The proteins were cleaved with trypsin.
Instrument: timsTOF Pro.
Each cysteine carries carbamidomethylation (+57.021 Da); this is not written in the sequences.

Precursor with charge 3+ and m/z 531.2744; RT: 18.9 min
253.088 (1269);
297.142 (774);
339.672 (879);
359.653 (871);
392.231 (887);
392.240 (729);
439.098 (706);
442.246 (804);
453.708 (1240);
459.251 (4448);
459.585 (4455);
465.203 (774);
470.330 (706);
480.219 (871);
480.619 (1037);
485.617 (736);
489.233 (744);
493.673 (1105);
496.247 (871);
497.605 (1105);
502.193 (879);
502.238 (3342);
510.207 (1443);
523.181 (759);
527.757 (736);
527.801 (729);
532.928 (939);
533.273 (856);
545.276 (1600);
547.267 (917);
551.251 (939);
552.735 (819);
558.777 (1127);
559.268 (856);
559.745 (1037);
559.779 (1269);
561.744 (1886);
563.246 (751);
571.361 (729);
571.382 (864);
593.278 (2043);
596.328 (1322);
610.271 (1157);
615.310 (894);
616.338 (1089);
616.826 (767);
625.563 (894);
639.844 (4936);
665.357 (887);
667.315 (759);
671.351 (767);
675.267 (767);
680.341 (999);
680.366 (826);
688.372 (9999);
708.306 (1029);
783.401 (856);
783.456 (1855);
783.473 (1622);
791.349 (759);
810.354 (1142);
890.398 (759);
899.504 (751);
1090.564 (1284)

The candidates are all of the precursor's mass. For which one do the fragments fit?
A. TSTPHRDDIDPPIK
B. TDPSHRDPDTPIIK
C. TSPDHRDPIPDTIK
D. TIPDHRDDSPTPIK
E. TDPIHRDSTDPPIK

B

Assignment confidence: 99%
Interpreted peaks: 470.330 y4, 571.382 y5, 783.456 y7, 392.231 y7²⁺, 527.801 y9²⁺, 596.328 y10²⁺, 639.844 y11²⁺, 688.372 y12²⁺, 459.251 y12³⁺, 453.708 b8²⁺, 561.744 b10²⁺, 610.271 b11²⁺, 791.349 b7-H2O, 552.735 b10-H2O²⁺, 593.278 internal-PSHRD, 459.585 y12³⁺ isotope